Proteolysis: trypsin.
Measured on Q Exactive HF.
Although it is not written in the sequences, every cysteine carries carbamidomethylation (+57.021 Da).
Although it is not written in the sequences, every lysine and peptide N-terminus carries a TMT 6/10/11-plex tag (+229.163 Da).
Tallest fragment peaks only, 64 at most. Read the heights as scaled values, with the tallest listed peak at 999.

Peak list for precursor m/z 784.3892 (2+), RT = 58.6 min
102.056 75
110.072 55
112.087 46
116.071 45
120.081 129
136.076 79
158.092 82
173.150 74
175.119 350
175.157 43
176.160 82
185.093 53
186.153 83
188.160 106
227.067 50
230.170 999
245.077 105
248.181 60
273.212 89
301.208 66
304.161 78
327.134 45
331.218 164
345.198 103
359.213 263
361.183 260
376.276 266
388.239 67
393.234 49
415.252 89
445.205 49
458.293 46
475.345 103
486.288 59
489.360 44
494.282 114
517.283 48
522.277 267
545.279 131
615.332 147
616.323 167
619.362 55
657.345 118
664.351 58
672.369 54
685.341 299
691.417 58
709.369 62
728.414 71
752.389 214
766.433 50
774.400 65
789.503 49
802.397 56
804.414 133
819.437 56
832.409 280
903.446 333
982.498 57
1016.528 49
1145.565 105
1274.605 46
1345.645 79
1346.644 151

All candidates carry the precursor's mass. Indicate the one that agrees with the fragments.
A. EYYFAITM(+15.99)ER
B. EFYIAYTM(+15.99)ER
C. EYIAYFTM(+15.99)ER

EYYFAITM(+15.99)ER, listed as A.

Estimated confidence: 0.99
Peak annotations: 230.170 is intact tag | 175.119 is y1 | 903.446 is b5 | 685.341 is b3 | 832.409 is b4 | 522.277 is b2 | 359.213 is b1 | 752.389 is precursor-CH4SO++ | 331.218 is a1 | 804.414 is a4 | 120.081 is F immonium | 657.345 is a3 | 494.282 is a2 | 1145.565 is y9-CH4SO | 158.092 is y1-NH3 | 136.076 is Y immonium | 304.161 is y2 | 102.056 is E immonium | 982.498 is y8-CH4SO | 819.437 is y7-CH4SO | 672.369 is y6-CH4SO | 1016.528 is b6 | 112.087 is R-NH3 immonium